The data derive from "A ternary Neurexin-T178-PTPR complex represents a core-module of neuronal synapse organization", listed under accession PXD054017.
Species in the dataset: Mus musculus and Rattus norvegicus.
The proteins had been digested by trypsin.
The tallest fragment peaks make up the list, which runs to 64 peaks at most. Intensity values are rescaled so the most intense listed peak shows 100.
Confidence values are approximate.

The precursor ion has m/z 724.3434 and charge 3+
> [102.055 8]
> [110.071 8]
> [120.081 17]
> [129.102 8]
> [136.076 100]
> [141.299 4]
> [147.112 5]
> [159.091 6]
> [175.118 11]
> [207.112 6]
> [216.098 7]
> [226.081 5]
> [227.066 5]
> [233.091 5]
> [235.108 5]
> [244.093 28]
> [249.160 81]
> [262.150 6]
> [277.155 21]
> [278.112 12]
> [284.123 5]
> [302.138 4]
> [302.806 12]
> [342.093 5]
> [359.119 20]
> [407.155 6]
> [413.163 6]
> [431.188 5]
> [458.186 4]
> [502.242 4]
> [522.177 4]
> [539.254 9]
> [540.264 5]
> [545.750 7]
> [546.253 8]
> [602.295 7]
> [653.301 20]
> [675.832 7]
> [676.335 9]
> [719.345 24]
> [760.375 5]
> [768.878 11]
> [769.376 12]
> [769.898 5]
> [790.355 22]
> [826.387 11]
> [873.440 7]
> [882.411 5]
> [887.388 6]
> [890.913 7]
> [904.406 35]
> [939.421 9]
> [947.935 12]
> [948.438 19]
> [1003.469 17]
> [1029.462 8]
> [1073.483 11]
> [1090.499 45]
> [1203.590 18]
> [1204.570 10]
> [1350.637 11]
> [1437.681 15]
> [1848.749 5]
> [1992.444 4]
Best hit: IYNEDVSFLSVNHNNYSR
Estimated confidence: almost certain, 99%
Alternatives: none in contention
Mods: none; Formula: C95H139N27O32; Theoretical neutral mass: 2170.0079 Da; Mass error: +0.2 ppm; Bond coverage: 16 of 17; Neutral mass: 2170.008 Da
Fragment ions:
mz,ion
102.055,imm. E
110.071,imm. H
120.081,imm. F
136.076,imm. Y
175.118,y1
207.112,int(SF-CO)
216.098,int(NE-CO)
226.081,int(NE-H2O)
235.108,int(SF)
244.093,int(NE)
249.160,a2
262.150,y2
277.155,b2
278.112,int(YN)
359.119,int(NED)
407.155,int(YNE)
458.186,int(NEDV)
502.242,y8²⁺
539.254,y4
545.750,y9²⁺
546.253,y9²⁺ isotope
602.295,y10²⁺
653.301,y5
675.832,y11²⁺
676.335,y11²⁺ isotope
719.345,y12²⁺
760.375,y13-NH3²⁺
768.878,y13²⁺
769.376,y13²⁺ isotope
790.355,y6
826.387,y14²⁺
882.411,y15-NH3²⁺
890.913,y15²⁺
904.406,y7
939.421,y16-NH3²⁺
947.935,y16²⁺
948.438,y16²⁺ isotope
1003.469,y8
1029.462,y17²⁺
1073.483,y9-NH3
1090.499,y9
1203.590,y10
1350.637,y11
1437.681,y12